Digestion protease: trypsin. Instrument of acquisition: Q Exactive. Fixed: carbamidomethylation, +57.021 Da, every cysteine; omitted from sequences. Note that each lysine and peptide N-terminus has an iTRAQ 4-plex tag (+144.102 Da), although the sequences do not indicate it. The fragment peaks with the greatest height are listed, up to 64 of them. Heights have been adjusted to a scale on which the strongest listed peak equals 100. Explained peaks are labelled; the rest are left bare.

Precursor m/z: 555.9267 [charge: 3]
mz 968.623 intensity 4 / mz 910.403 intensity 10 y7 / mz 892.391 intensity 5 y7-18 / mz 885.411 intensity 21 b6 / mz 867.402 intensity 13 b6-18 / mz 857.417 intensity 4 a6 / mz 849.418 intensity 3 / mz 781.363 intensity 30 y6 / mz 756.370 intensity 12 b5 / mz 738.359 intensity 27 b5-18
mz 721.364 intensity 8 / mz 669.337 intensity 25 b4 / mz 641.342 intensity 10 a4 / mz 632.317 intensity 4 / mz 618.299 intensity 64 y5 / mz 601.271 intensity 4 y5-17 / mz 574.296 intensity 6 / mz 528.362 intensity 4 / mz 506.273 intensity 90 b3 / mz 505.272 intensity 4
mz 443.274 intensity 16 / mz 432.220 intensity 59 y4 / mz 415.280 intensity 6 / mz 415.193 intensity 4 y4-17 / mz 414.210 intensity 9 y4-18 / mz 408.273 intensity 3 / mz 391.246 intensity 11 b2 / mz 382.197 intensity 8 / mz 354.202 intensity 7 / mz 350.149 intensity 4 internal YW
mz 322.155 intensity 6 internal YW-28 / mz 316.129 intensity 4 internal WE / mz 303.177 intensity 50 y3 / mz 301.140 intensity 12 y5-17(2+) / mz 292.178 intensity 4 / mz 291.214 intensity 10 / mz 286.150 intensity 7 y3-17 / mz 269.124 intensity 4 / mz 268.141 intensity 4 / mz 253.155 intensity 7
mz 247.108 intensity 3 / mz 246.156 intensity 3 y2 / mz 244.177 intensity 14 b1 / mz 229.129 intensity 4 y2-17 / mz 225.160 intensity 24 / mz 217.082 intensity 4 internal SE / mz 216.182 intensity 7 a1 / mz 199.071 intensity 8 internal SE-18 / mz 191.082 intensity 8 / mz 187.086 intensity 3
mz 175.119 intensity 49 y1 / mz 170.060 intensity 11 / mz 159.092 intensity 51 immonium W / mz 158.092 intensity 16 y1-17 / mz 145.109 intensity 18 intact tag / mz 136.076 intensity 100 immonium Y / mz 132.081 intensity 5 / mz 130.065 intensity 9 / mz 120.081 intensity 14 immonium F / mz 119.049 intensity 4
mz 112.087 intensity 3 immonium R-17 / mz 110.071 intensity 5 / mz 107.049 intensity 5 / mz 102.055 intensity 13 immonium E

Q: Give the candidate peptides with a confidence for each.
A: VFDYSEYWEGAR (99%)